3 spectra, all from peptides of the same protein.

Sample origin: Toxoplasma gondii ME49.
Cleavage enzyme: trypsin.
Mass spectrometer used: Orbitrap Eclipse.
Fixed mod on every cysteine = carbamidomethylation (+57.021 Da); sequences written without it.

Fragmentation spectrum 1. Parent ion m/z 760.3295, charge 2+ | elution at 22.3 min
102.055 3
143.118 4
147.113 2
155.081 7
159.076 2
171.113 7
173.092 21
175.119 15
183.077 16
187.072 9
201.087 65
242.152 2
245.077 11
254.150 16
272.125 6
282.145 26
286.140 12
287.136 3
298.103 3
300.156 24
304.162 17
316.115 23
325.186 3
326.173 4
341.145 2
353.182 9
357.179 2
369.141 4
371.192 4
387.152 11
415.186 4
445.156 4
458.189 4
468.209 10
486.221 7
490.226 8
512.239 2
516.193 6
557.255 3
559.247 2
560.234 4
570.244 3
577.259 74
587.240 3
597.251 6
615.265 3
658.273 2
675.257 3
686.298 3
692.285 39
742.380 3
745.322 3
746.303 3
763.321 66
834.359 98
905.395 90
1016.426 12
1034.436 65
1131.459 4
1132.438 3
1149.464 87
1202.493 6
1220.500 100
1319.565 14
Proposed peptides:
1. EAVADEAAADSGEER (99%)
Identified fragments:
102.055 3 a_1
143.118 4 internal AV-CO
147.113 2 unassigned
155.081 7 unassigned
159.076 2 internal AD-CO
171.113 7 internal AV
173.092 21 a_2
175.119 15 y_1
183.077 16 b_2-H2O
187.072 9 internal AD
201.087 65 b_2
242.152 2 internal AVA
245.077 11 internal DE
254.150 16 unassigned
272.125 6 internal EAA
282.145 26 b_3-H2O
286.140 12 internal VAD
287.136 3 y_2-NH3
298.103 3 internal ADE-H2O
300.156 24 b_3
304.162 17 y_2
316.115 23 internal ADE
325.186 3 unassigned
326.173 4 unassigned
341.145 2 unassigned
353.182 9 b_4-H2O
357.179 2 internal AVAD
369.141 4 unassigned
371.192 4 b_4
387.152 11 internal ADEA
415.186 4 unassigned
445.156 4 unassigned
458.189 4 unassigned
468.209 10 b_5-H2O
486.221 7 b_5
490.226 8 y_4
512.239 2 unassigned
516.193 6 unassigned
557.255 3 unassigned
559.247 2 y_5-H2O
560.234 4 y_5-NH3
570.244 3 unassigned
577.259 74 y_5
587.240 3 unassigned
597.251 6 b_6-H2O
615.265 3 b_6
658.273 2 unassigned
675.257 3 y_6-NH3
686.298 3 b_7
692.285 39 y_6
742.380 3 unassigned
745.322 3 unassigned
746.303 3 unassigned
763.321 66 y_7
834.359 98 y_8
905.395 90 y_9
1016.426 12 y_10-H2O
1034.436 65 y_10
1131.459 4 y_11-H2O
1132.438 3 y_11-NH3
1149.464 87 y_11
1202.493 6 y_12-H2O
1220.500 100 y_12
1319.565 14 y_13

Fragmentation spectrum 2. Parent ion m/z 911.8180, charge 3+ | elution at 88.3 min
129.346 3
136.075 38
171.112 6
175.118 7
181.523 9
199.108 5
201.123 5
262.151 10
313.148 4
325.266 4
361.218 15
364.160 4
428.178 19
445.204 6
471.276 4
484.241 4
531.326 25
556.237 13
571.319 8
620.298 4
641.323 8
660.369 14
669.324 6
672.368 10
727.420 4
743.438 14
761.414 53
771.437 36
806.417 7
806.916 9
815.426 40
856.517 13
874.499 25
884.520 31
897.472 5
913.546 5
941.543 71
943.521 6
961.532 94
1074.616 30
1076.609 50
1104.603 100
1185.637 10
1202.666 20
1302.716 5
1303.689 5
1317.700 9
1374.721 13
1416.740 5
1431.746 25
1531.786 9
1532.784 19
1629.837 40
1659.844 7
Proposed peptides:
1. LRDSVTVLGYPTGGDQLSITEGIVSR (99%)
Identified fragments:
129.346 3 unassigned
136.075 38 immonium Y
171.112 6 internal LG
175.118 7 y_1
181.523 9 unassigned
199.108 5 internal PT
201.123 5 internal VT
262.151 10 y_2
313.148 4 internal PTGG
325.266 4 unassigned
361.218 15 y_3
364.160 4 unassigned
428.178 19 internal PTGGD
445.204 6 unassigned
471.276 4 b_9²⁺
484.241 4 unassigned
531.326 25 y_5
556.237 13 internal PTGGDQ
571.319 8 b_5
620.298 4 unassigned
641.323 8 unassigned
660.369 14 y_6
669.324 6 unassigned
672.368 10 b_6
727.420 4 unassigned
743.438 14 a_7
761.414 53 y_7
771.437 36 b_7
806.417 7 y_16-H2O²⁺
806.916 9 y_16-NH3²⁺
815.426 40 y_16²⁺
856.517 13 unassigned
874.499 25 y_8
884.520 31 b_8
897.472 5 unassigned
913.546 5 a_9
941.543 71 b_9
943.521 6 y_9-H2O
961.532 94 y_9
1074.616 30 y_10
1076.609 50 a_10
1104.603 100 b_10
1185.637 10 y_11-NH3
1202.666 20 y_11
1302.716 5 b_12
1303.689 5 unassigned
1317.700 9 y_12
1374.721 13 y_13
1416.740 5 b_14
1431.746 25 y_14
1531.786 9 b_15
1532.784 19 y_15
1629.837 40 y_16
1659.844 7 b_16

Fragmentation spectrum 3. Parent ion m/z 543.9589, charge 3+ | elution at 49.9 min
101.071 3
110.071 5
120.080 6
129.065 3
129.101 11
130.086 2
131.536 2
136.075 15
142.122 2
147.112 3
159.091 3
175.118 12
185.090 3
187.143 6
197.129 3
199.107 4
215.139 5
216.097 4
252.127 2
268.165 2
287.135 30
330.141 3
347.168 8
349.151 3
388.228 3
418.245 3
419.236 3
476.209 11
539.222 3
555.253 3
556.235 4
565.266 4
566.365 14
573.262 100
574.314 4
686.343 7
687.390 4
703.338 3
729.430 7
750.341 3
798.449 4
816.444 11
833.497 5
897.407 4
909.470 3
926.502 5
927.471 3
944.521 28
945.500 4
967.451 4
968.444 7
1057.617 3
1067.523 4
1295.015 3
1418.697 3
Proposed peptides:
1. KLGPGIYSQIPEGDR (99%)
Identified fragments:
101.071 3 immonium Q
110.071 5 unassigned
120.080 6 unassigned
129.065 3 unassigned
129.101 11 unassigned
130.086 2 unassigned
131.536 2 unassigned
136.075 15 immonium Y
142.122 2 unassigned
147.112 3 unassigned
159.091 3 unassigned
175.118 12 y_1
185.090 3 unassigned
187.143 6 unassigned
197.129 3 unassigned
199.107 4 unassigned
215.139 5 unassigned
216.097 4 internal SQ
252.127 2 unassigned
268.165 2 internal LGP
287.135 30 y_5²⁺
330.141 3 y_3-NH3
347.168 8 y_3
349.151 3 unassigned
388.228 3 unassigned
418.245 3 unassigned
419.236 3 unassigned
476.209 11 y_4
539.222 3 unassigned
555.253 3 y_5-H2O
556.235 4 y_5-NH3
565.266 4 unassigned
566.365 14 b_6
573.262 100 y_5
574.314 4 unassigned
686.343 7 y_6
687.390 4 unassigned
703.338 3 unassigned
729.430 7 b_7
750.341 3 unassigned
798.449 4 b_8-H2O
816.444 11 unassigned
833.497 5 unassigned
897.407 4 unassigned
909.470 3 unassigned
926.502 5 b_9-H2O
927.471 3 unassigned
944.521 28 b_9
945.500 4 unassigned
967.451 4 unassigned
968.444 7 unassigned
1057.617 3 unassigned
1067.523 4 unassigned
1295.015 3 unassigned
1418.697 3 unassigned

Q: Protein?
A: Trypsin domain-containing protein (TGME49_262920, S8F4S0).

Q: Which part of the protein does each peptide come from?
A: LRDSVTVLGYPTGGDQLSITEGIVSR (266-291), EAVADEAAADSGEER (561-575), KLGPGIYSQIPEGDR (598-612).

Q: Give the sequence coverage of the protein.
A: Coverage 6% (56/972 residues).